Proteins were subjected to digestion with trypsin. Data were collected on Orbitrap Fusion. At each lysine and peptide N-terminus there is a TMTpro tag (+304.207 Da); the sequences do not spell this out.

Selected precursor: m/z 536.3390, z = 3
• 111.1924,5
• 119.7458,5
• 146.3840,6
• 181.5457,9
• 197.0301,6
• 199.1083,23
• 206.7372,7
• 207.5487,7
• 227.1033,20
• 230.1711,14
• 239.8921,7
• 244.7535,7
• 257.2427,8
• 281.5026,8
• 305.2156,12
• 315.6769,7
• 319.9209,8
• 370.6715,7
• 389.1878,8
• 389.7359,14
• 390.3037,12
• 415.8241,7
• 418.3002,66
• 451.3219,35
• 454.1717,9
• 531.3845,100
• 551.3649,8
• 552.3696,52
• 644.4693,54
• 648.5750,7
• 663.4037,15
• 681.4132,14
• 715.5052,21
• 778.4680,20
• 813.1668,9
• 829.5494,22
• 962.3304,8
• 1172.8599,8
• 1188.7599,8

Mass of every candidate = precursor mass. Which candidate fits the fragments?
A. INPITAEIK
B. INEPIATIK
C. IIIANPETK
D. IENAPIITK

Answer: C

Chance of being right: 0.99
Peak assignments: y1 (451.3219) | y2 (552.3696) | y3 (681.4132) | y4 (778.4680) | y4(2+) (389.7359) | b1 (418.3002) | b2 (531.3845) | b3 (644.4693) | b4 (715.5052) | b5 (829.5494) | y3-H2O (663.4037) | a1 (390.3037) | internal-PE-CO (199.1083) | internal-PE (227.1033) | intact tag (305.2156)